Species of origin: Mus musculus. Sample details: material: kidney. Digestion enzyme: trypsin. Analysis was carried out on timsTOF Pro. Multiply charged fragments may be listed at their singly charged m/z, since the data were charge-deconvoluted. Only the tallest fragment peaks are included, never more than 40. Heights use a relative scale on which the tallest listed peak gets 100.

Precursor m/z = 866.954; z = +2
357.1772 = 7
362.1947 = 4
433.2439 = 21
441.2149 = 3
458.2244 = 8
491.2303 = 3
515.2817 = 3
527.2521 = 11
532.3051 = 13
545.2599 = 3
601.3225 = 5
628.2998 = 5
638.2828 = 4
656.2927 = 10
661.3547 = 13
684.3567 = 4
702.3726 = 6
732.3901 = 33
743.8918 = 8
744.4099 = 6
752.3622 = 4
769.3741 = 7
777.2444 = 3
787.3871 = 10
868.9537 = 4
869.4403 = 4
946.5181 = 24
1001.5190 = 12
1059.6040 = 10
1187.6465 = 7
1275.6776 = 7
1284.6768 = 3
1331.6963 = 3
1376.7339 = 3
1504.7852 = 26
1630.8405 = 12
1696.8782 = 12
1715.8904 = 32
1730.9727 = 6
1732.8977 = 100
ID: EVQTSELK[+86.0368]AEVASQK
Confidence in the match: 0.90
Other candidates: none
Modified residues: hydroxyisobutyrylation on K8
Calculated monoisotopic mass: 1731.8891 Da
Matched intensity: 72%
Backbone bonds with an ion: 10 of 14
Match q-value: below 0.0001
Source protein: Band 4.1-like protein 2 (Epb41l2, O70318)
Residues: 189-203
Precursor neutral mass: 1731.893 Da
Order taken from the database: E1-V2, A12-K15
Fragment ions: b3 (357.1772), y4 (433.2439), b4 (458.2244), y5-17 (515.2817), b5-18 (527.2521), y5 (532.3051), b5 (545.2599), b6-18 (656.2927), y6 (661.3547), y7 (732.3901), y13-18^2 (743.8918), b7-18 (769.3741), b7 (787.3871), y8 (946.5181), b8 (1001.5190), y9 (1059.6040), y11 (1275.6776), y12 (1376.7339), y13 (1504.7852), precursor (1732.8977)